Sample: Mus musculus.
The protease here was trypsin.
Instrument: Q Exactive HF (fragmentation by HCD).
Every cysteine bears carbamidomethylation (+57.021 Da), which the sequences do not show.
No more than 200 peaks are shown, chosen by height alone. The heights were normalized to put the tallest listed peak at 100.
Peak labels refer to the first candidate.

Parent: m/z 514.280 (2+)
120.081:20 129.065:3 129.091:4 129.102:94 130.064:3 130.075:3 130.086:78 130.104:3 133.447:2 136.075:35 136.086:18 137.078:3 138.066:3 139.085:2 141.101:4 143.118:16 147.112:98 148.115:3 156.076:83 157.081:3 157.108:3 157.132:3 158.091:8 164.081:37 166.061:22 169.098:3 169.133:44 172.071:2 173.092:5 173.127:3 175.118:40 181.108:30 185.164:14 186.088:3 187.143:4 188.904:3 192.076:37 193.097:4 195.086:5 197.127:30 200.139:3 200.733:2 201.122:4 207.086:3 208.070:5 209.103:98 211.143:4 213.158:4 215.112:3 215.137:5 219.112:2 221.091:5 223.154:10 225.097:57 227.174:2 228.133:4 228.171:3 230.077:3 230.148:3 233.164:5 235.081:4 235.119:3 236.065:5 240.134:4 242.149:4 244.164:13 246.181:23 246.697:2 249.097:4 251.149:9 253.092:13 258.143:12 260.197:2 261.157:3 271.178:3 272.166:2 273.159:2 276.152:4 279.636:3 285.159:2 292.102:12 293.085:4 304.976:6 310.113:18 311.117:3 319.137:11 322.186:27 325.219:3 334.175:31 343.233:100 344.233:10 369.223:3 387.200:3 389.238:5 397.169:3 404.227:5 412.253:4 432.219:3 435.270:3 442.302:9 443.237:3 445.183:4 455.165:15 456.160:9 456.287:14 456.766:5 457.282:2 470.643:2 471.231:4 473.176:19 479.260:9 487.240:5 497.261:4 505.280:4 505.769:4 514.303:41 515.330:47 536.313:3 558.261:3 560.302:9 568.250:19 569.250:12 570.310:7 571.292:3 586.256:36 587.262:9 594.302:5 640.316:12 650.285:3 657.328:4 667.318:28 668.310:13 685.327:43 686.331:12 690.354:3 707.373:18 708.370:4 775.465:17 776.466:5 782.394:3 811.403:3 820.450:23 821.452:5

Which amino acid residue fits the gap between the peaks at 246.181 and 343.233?
The residue matching the gap of 97.052 is proline (P), residue mass 97.053.

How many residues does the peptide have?
Residues: 9.

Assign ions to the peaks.
147.11 is y1 +K; 246.18 is y2 +V; 343.23 is y3 +P; 442.30 is y4 +V; 775.47 is y7 +GYL; 456.77 is y8++ +H; 253.09 is b2 +N[Deamidated]H; 310.11 is b3 +G; 473.18 is b4 +Y; 586.26 is b5 +L; 685.33 is b6 +V; 129.10 is y1-H2O; 130.09 is y1-NH3; 228.17 is y2-H2O; 325.22 is y3-H2O; 235.08 is b2-H2O; 236.07 is b2-NH3; 292.10 is b3-H2O; 293.09 is b3-NH3; 455.17 is b4-H2O; 568.25 is b5-H2O; 667.32 is b6-H2O; 432.22 is b8-H2O++; 225.10 is a2; 445.18 is a4; 558.26 is a5; 657.33 is a6; 505.28 is precursor-H2O++; 505.77 is precursor-NH3++; 169.13 is internal VP-CO; 185.16 is internal LV-CO; 193.10 is internal GY-CO; 195.09 is internal HG; 197.13 is internal VP; 213.16 is internal LV; 221.09 is internal GY; 334.18 is internal GYL; 471.23 is internal HGYL; 136.08 is Y immonium; 137.08 is Y immonium iso1; 148.12 is y1 iso1; 311.12 is b3 iso1; 344.23 is y3 iso1; 569.25 is b5-H2O iso1; 587.26 is b5 iso1; 686.33 is b6 iso1; 776.47 is y7 iso1

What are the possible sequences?
#1 N[Deamidated]HGYLVPVK 0.99

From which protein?
Doublesex- and mab-3-related transcription factor B1 (Dmrtb1, A2A9I7), residues 12 to 20.

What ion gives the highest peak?
m/z 343.233 is y3: the last 3 residues (PVK), charge 1+.